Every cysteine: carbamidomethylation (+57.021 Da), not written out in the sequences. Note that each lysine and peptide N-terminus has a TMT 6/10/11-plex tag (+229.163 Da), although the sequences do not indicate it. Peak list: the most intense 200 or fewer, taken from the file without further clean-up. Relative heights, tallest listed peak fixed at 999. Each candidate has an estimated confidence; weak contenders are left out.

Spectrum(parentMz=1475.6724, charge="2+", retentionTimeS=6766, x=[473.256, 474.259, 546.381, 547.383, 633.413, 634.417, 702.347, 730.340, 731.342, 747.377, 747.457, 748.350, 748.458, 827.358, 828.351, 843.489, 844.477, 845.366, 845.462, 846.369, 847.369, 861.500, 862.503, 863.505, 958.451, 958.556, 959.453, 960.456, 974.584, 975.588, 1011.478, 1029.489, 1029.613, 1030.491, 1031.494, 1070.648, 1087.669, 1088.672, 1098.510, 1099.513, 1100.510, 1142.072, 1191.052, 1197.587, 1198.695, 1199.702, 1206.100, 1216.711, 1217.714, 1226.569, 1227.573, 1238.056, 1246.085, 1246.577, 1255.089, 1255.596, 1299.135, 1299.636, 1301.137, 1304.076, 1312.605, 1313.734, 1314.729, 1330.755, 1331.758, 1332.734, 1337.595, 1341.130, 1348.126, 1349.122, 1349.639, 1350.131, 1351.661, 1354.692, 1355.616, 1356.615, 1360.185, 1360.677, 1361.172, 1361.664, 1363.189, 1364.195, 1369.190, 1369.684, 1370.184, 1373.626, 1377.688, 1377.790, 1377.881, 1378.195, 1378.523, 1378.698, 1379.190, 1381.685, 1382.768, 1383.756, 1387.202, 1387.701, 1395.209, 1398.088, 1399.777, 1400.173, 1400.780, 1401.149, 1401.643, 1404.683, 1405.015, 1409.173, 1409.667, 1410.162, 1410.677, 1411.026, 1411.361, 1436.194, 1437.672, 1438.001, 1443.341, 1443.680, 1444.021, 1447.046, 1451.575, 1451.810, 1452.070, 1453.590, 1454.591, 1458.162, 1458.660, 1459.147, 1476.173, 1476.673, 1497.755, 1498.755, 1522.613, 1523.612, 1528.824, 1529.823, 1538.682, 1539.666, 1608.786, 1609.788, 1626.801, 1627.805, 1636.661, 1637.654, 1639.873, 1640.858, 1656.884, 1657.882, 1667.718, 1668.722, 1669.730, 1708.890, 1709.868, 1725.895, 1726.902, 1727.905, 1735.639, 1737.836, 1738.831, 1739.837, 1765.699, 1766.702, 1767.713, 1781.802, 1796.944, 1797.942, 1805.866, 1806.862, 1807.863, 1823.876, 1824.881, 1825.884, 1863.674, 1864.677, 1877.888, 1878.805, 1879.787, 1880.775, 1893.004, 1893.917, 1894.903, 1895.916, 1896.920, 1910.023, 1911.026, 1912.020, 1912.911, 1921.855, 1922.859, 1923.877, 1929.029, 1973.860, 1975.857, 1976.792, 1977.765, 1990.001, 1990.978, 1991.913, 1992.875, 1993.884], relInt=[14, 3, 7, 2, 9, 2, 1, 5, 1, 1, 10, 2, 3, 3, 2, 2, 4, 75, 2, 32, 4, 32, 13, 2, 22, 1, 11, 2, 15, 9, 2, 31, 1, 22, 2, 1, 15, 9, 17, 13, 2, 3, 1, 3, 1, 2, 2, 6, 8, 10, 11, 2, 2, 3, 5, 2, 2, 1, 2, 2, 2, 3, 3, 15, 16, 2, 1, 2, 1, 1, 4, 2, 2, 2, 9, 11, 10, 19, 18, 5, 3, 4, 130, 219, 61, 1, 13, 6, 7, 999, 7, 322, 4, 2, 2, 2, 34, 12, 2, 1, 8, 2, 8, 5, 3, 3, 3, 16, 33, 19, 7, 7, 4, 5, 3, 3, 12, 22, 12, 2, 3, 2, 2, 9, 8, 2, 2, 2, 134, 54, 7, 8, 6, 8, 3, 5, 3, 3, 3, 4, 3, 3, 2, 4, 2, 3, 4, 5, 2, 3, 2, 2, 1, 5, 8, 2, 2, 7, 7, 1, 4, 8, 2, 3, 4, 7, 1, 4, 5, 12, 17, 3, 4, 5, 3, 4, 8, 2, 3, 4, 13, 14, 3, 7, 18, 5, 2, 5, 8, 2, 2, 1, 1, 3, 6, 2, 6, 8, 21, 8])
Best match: DQPCDIAS[Phospho]QES[Phospho]NELINNSGIK - confident, 99%
PTMs: phosphorylation on S8 and phosphorylation on S11
Monoisotopic mass: 2949.3234 Da
Error: +2.3 ppm
Bonds covered: 15 of 20
Organism: Plasmodium falciparum
Observed mass: 2949.330 Da
Peak identities: b2 473.26, b2 iso1 474.26, y3 546.38, y3 iso1 547.38, y4 633.41, y4 iso1 634.42, a4 702.35, b4 730.34, b4 iso1 731.34, y5 747.46, y5 iso1 748.46, b5-H2O 827.36, y6-H2O 843.49, y6-NH3 844.48, b5 845.37, b5 iso1 846.37, b5 iso2 847.37, y6 861.50, y6 iso1 862.50, y6 iso2 863.51, b6 958.45, b6 iso1 959.45, b6 iso2 960.46, y7 974.58, y7 iso1 975.59, b7-H2O 1011.48, b7 1029.49, b7 iso1 1030.49, b7 iso2 1031.49, y8-NH3 1070.65, y8 1087.67, y8 iso1 1088.67, b8-H3PO4 1098.51, b8-H3PO4 iso1 1099.51, b8-H3PO4 iso2 1100.51, y9-H2O 1198.70, y9 1216.71, y9 iso1 1217.71, b9-H3PO4 1226.57, b9-H3PO4 iso1 1227.57, y10-NH3 1313.73, y10-NH3 iso1 1314.73, y10 1330.76, y10 iso1 1331.76, b10-H3PO4 1355.62, b10-H3PO4 iso1 1356.62, y11-H3PO4 1399.78, y11-H3PO4 iso1 1400.78, b10 1453.59, b10 iso1 1454.59, y11 1497.76, y11 iso1 1498.76, b11-H3PO4 1522.61, b11-H3PO4 iso1 1523.61, y12-H3PO4 1528.82, y12-H3PO4 iso1 1529.82, y12-H2O 1608.79, y12-H2O iso1 1609.79, y12 1626.80, y12 iso1 1627.81, b12-H3PO4 1636.66, b12-H3PO4 iso1 1637.65, y13-H3PO4 1656.88, y13-H3PO4 iso1 1657.88, y13-NH3 1737.84, y13-NH3 iso1 1738.83, y13-NH3 iso2 1739.84, b13-H3PO4 1765.70, y14-H3PO4 1823.88, y14-H3PO4 iso1 1824.88, y14-H3PO4 iso2 1825.88, b13 1863.67, b13 iso1 1864.68, y15-H3PO4 1894.90, y15-H3PO4 iso1 1895.92, y15-H3PO4 iso2 1896.92, y14 1921.86, y14 iso1 1922.86, y14 iso2 1923.88, y15-NH3 1975.86, y15 1992.88, y15 iso1 1993.88

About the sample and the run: This sample is of Plasmodium falciparum 3D7 origin. The sample: strain: 3D7 DiCre PP7-HA:loxP; material: schizonts (saponin-lysed parasite pellet); medium: RPMI 1640 with Albumax II in human erythrocytes; extract: SMOAC phosphopeptide enrichment, basic reversed-phase fractionation; tmt channels: vehicle (DMSO) vs rapamycin-induced PP7 disruption, 5 each; fraction: fraction 4. Proteins were subjected to digestion with trypsin. Instrument used: Orbitrap Eclipse. Fragmentation used: CID.